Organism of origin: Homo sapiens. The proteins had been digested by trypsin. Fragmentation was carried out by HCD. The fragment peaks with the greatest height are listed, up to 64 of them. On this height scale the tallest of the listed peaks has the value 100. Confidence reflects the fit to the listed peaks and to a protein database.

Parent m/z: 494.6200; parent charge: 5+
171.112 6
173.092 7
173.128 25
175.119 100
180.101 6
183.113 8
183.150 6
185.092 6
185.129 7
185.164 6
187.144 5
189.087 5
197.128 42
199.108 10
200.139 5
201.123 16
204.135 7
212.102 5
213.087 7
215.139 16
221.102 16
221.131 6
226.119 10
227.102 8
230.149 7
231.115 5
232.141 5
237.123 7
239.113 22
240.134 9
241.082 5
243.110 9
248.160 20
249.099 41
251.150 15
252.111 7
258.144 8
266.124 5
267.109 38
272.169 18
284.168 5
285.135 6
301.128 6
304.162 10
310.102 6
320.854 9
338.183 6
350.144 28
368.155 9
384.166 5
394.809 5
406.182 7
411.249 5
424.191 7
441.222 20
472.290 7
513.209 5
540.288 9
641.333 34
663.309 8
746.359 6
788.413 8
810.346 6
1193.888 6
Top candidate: EHTYGQ[Deamidated]AGSQHEEPEFTVHER
Confidence: low, 40%
Next best: EHTYGQAGSQ[Deamidated]HEEPEFTVHER (low, 40%); EHTYGQAGSQHEEPEFTVHER with an M+1 precursor (very low, 10%)
Source protein: Filaggrin-2 (FLG2, Q5D862)
Location: 1596-1616
Organism: Homo sapiens
Explained peaks for the first candidate:
y1	175.119
y2	304.162
y3	441.222
y4	540.288
y5	641.333
y6	788.413
b2	267.109
b3	368.155
y3-NH3	424.191
b2-H2O	249.099
b3-H2O	350.144
b4-H2O	513.209
a2	239.113
internal TV-CO	173.128
internal TV-H2O	183.113
internal EP-CO	199.108
internal TV	201.123
internal EP	227.102
internal QH	266.124
internal TVH	338.183